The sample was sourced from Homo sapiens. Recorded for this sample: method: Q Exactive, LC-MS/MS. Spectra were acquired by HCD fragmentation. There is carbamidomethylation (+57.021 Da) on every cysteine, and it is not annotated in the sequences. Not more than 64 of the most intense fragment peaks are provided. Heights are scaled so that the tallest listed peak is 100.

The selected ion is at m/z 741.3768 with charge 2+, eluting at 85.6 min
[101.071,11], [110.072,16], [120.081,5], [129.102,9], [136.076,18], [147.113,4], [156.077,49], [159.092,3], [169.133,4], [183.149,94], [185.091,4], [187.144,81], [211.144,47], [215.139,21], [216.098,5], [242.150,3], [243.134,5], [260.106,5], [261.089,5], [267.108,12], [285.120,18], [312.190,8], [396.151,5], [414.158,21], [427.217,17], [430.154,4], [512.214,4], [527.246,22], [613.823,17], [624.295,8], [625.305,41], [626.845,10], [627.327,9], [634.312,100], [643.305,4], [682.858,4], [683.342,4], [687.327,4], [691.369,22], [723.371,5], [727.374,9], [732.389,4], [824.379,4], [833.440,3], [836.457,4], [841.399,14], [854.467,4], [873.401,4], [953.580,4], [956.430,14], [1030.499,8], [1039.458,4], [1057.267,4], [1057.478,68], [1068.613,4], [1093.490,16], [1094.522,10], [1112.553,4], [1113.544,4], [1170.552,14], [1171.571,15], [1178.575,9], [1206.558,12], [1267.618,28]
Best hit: TIPLTDNTVIEEH (confident)
PTMs: none; Error: -1.3 ppm; Cleavages seen: 10 of 12; Protein match: Ribosomal protein uL30-like (RPL7L1, Q6DKI1); Residues: 173-185; Residues the ladder does not order: T1-I2, T8-V9
What each peak is:
634.312: y11^2+
183.149: int IP-CO
187.144: a2
1057.478: y9
156.077: y1
211.144: int IP
625.305: y11-H2O^2+
1267.618: y11
527.246: y4
414.158: y3
215.139: b2
285.120: y2
427.217: int PLTD
110.072: immonium H
956.430: y8
841.399: y7
1170.552: y10
267.108: y2-H2O
727.374: y6
312.190: b3
396.151: y3-H2O
243.134: int IE
216.098: int NT
1039.458: y9-H2O
824.379: y7-NH3